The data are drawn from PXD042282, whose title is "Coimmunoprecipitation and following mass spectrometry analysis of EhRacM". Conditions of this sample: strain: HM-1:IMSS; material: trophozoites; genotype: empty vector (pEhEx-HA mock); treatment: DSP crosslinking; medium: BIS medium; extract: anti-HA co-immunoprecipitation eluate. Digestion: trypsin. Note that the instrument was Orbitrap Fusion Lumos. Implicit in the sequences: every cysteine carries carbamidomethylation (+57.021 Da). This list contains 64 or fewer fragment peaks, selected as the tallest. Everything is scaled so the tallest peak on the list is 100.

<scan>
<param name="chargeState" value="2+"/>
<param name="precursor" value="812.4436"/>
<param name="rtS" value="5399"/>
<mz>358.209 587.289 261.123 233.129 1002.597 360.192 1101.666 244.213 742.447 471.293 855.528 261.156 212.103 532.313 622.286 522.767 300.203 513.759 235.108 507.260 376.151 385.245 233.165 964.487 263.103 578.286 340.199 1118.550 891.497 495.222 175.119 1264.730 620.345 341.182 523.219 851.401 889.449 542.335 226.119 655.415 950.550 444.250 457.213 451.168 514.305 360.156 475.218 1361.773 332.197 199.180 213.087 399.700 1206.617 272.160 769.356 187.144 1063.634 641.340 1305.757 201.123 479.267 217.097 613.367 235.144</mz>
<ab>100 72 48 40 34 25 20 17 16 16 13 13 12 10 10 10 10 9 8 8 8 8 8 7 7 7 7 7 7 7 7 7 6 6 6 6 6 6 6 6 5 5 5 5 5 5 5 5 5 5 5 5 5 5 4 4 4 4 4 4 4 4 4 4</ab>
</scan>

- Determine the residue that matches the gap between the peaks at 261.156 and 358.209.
  Between the peaks lies a gap of 97.053, matching proline (P), for which the residue mass is 97.053.

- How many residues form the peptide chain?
  The peptide is 14 residues long.

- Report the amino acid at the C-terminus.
  That is lysine (K).

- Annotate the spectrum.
  261.156 (y2 +NK), 358.209 (y3 +P), 471.293 (y4 +I), 542.335 (y5 +A), 655.415 (y6 +L), 742.447 (y7 +S), 855.528 (y8 +L), 1002.597 (y9 +F), 1101.666 (y10 +V), 1264.730 (y11 +Y), 1361.773 (y12 +P), 263.103 (b2 +FD), 360.156 (b3 +P), 523.219 (b4 +Y), 622.286 (b5 +V), 769.356 (b6 +F), 340.199 (y3-H2O), 341.182 (y3-NH3), 235.108 (a2), 495.222 (a4), 272.160 (internal-SLA), 360.192 (internal-PYV), 376.151 (internal-DPY), 385.245 (internal-LSLA), 475.218 (internal-DPYV), 507.260 (internal-PYVF), 620.345 (internal-PYVFL)

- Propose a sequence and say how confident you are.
  FDPYVFLSLAIPNK
Assignment confidence: 0.99
Other candidates: n/a

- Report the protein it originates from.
  Ubiquitin carboxyl-terminal hydrolase (EHI_012290, C4LTM2), residues 443 to 456.

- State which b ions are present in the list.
  b2, b3, b4, b5 and b6.

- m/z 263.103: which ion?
  The peak at m/z 263.103 belongs to b2, i.e. the first 2 residues (FD), charge 1+.

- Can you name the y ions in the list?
  y2, y3, y4, y5, y6, y7, y8, y9, y10, y11 and y12.